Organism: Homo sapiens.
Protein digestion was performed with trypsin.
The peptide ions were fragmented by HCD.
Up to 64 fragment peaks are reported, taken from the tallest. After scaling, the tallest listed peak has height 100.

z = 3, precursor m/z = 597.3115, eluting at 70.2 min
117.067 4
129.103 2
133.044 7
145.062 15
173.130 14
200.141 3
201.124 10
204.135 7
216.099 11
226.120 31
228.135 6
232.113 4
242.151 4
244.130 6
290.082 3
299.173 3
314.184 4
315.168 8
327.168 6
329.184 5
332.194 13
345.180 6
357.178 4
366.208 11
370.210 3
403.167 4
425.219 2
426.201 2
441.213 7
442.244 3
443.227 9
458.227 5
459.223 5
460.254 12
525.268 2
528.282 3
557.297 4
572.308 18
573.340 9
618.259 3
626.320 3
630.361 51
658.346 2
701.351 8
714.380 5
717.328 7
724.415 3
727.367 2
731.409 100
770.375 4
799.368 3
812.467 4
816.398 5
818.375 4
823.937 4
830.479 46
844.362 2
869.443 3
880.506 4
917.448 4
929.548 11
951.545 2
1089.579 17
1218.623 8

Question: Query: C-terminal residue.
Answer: K, lysine.

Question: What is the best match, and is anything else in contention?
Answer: (+43.01)-TVTNLEC(+57.02)VVTGLQQGK (99%)

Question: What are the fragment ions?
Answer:
117.067  a1
129.103  y1-H2O
133.044  immonium C(cam)
145.062  b1
173.130  int. VT-CO
200.141  int. NL-CO
201.124  int. VT
204.135  y2
216.099  int. TN
226.120  b2-H2O
228.135  int. NL
242.151  int. LQ
244.130  b2
290.082  int. EC(+57.02)
299.173  int. GLQ
314.184  y3-H2O
315.168  y3-NH3
327.168  b3-H2O
329.184  int. TNL
332.194  y3
345.180  b3
357.178  int. NLE
366.208  y7^2
370.210  int. LQQ
403.167  int. LEC(+57.02)
441.213  b4-H2O
442.244  y4-H2O
443.227  y4-NH3
458.227  int. TNLE
459.223  b4
460.254  y4
572.308  b5
573.340  y5
630.361  y6
701.351  b6
714.380  y7-NH3
731.409  y7
812.467  y8-H2O
830.479  y8
844.362  b7-NH3
929.548  y9
1089.579  y10
1218.623  y11

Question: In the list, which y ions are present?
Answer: y2, y3, y4, y5, y6, y7, y8, y9, y10 and y11.

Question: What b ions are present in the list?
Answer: b1, b2, b3, b4, b5 and b6.